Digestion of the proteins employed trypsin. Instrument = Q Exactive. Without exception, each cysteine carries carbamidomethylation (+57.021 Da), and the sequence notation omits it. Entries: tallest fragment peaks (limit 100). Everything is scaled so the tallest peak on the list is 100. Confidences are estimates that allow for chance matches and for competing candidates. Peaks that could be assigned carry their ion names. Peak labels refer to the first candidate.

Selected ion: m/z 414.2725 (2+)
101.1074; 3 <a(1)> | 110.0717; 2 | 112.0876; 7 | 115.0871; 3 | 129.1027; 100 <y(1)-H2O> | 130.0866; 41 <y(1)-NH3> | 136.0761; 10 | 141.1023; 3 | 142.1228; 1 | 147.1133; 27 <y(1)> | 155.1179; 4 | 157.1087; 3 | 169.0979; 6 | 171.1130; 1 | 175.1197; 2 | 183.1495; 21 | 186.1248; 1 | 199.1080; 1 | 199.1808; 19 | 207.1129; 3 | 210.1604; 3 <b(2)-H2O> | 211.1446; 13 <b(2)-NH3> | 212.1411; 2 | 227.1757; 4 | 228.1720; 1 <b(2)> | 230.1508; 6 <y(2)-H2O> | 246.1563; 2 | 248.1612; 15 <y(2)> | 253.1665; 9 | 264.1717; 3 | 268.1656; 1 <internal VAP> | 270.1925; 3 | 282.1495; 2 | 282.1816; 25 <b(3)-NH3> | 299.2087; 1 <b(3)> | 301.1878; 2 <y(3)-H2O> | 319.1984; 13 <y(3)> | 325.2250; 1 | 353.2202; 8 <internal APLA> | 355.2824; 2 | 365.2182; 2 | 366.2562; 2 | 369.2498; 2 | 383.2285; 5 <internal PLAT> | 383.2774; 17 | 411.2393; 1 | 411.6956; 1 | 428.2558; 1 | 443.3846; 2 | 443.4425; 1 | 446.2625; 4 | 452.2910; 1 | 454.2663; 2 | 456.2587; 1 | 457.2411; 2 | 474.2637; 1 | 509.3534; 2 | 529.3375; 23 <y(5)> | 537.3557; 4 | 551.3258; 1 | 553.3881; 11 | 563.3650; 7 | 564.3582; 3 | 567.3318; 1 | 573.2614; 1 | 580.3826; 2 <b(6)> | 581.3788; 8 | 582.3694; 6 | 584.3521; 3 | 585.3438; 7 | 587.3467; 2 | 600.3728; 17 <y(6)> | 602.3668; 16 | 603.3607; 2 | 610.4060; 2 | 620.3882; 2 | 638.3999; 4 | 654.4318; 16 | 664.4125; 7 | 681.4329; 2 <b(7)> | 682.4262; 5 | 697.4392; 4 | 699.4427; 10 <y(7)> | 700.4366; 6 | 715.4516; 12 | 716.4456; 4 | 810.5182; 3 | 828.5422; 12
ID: KVAPLATK - near certain
Modifications: none
Intensity explained: 51%
Bonds covered: 6 of 7
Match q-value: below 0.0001
Probable second peptide in the scan: LIRPTTK [z=2] - b(2) 227.1757, b(3) 383.2774, y(4) 446.2625, b(5) 581.3788, y(5) 602.3668, b(6) 682.4262, y(6) 715.4516